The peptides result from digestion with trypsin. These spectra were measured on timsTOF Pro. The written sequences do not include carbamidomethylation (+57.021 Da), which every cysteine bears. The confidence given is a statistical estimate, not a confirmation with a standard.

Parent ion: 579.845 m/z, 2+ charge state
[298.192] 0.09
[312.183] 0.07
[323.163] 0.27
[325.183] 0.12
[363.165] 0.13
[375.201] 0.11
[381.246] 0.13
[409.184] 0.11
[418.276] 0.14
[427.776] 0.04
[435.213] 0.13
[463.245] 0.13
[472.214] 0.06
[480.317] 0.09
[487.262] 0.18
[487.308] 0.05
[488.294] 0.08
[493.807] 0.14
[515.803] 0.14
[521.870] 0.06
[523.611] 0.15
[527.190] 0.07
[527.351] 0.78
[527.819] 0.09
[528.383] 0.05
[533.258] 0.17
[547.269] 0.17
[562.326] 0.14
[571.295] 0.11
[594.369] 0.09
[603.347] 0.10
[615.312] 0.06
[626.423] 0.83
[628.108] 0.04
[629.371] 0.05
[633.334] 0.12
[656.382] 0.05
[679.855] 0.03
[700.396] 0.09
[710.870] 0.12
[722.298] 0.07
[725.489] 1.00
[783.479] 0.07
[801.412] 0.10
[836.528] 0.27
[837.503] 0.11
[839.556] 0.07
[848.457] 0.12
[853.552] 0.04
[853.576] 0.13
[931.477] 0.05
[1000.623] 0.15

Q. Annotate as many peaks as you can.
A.
- 363.17: int. SFQ
- 375.20: int. FQV
- 381.25: int. PLGI
- 527.35: y5
- 615.31: b6-NH3
- 626.42: y6
- 725.49: y7
- 836.53: y8-NH3
- 853.55: y8
- 1000.62: y9

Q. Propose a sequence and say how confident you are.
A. ASFQVVPLGIK (confidence 99%)

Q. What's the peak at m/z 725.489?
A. That's y7 at m/z 725.489, in other words the last 7 residues (VVPLGIK), charge 1+.